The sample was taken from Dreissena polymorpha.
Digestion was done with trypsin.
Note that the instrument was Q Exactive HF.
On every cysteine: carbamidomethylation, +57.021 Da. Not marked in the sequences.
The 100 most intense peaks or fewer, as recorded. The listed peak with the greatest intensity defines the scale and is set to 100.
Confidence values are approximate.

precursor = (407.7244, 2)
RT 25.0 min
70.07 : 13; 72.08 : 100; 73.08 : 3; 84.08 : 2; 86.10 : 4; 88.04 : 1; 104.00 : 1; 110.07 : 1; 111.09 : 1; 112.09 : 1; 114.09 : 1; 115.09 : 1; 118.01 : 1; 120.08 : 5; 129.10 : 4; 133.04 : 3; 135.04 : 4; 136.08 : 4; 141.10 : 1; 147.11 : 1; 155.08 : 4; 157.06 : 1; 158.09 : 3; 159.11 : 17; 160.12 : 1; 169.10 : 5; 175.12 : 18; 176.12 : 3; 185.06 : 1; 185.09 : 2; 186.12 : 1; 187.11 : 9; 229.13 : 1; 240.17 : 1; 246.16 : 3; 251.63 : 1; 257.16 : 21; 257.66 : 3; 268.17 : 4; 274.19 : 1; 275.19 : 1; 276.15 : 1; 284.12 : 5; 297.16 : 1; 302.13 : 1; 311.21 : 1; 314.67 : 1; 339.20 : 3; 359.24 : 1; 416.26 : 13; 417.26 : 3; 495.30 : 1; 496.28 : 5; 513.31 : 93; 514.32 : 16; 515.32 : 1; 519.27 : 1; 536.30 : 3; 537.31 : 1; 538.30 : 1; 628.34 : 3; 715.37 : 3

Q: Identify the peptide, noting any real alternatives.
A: VSDPGLAR
Match probability: 0.99

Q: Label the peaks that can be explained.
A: y1 = 175.12; y2 = 246.16; y3 = 359.24; y4 = 416.26; y5 = 513.31; y5++ = 257.16; y6 = 628.34; y6++ = 314.67; y7 = 715.37; b2 = 187.11; b3 = 302.13; y1-NH3 = 158.09; y2-NH3 = 229.13; y5-NH3 = 496.28; b2-H2O = 169.10; b3-H2O = 284.12; a2 = 159.11; int. PG = 155.08; int. PGL = 268.17; int. PGLA = 339.20; imm P = 70.07; imm V = 72.08; imm L/I = 86.10; imm D = 88.04; imm R-NH3 = 112.09; imm V isotope = 73.08; a2 isotope = 160.12; y1 isotope = 176.12; y5++ isotope = 257.66; y4 isotope = 417.26; y5 isotope = 514.32

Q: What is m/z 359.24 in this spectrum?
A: Peak m/z 359.24 -> y3: the last 3 residues (LAR), charge 1+.

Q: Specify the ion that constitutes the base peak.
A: What appears at m/z 72.08 is imm V, namely the immonium ion of valine.